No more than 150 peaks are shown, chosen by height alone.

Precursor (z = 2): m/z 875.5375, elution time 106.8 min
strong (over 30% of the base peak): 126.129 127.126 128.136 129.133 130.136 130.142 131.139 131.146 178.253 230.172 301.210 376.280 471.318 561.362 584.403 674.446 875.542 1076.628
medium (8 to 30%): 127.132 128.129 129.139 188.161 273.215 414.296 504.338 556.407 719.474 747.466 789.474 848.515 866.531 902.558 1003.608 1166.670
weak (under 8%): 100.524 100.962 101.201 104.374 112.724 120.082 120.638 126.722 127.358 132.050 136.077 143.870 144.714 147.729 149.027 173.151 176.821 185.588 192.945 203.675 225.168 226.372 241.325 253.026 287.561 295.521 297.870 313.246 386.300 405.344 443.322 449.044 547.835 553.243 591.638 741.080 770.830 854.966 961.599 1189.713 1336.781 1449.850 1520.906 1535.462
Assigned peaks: 126.13 tag reporter; 127.13 tag reporter; 127.13 tag reporter; 128.13 tag reporter; 128.14 tag reporter; 129.13 tag reporter; 129.14 tag reporter; 130.14 tag reporter; 130.14 tag reporter; 131.14 tag reporter; 131.15 tag reporter; 136.08 immonium Y; 230.17 cleaved tag; 273.22 a1; 301.21 b1; 376.28 y1; 386.30 a2; 414.30 b2; 443.32 a3; 471.32 b3; 504.34 y2; 556.41 a4; 561.36 y3; 584.40 b4; 674.45 y4; 719.47 a5; 747.47 b5; 789.47 y5; 848.52 b6; 866.53 p-H2O++; 875.54 p++; 902.56 y6; 961.60 b7; 1003.61 y7; 1076.63 b8; 1166.67 y8; 1189.71 b9; 1336.78 y10
Rank 1: [TMT6plex]-ALGLYTLDIGQK[TMT6plex] (99%)
Modified residues: a TMT 6/10/11-plex tag on the N-terminus and a TMT 6/10/11-plex tag on K12
Calculated mass: 1749.0442 Da
Precursor error: +9.3 ppm
Explained intensity: 80%
Bond coverage: 11 of 11
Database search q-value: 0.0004
Source protein: NAD-dependent glycerol-3-phosphate dehydrogenase domain protein (Dhaf_0154, B8FZD9)

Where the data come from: Sample from Desulfitobacterium hafniense DCB-2. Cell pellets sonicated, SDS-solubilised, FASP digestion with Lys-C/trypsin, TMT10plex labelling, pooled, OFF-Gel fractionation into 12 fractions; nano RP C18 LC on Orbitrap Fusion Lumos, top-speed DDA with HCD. Recorded for this sample: strain: DCB-2; material: cells; extract: OFF-Gel peptide fraction; fraction: 06. Digest: trypsin. The measurements used Orbitrap Fusion Lumos as the mass spectrometer and HCD for fragmentation.